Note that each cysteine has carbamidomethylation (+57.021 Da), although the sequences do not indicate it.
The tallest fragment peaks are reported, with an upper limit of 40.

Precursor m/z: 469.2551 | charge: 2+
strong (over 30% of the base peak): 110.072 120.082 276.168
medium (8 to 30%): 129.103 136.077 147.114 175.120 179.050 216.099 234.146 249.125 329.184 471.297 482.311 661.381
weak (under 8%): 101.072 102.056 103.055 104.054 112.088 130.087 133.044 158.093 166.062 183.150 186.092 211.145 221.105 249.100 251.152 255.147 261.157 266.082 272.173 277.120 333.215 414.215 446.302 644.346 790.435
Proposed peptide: FESQLVSK 0.99
Modifications: none
Precursor mass error: +4.3 ppm
Share of listed intensity explained: 48%
Protein: Mlp1p (MLP1, A0A1D8PL86)
Protein's organism: Candida albicans
Precursor neutral mass: 936.496 Da
Residues whose order the peaks leave open: S3-Q4
Matched peaks:
* 101.07 = imm. Q
* 102.06 = imm. E
* 120.08 = imm. F
* 129.10 = y1-H2O
* 130.09 = y1-NH3
* 147.11 = y1
* 216.10 = internal SQ
* 234.15 = y2
* 249.13 = a2
* 277.12 = b2
* 329.18 = internal SQL
* 333.22 = y3
* 446.30 = y4
* 790.44 = y7

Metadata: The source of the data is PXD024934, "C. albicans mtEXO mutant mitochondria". The origin of the sample is Candida albicans. The sample: material: isolated mitochondria; extract: FASP trypsin digest. Digested with trypsin. Setup: LTQ Orbitrap Elite, HCD.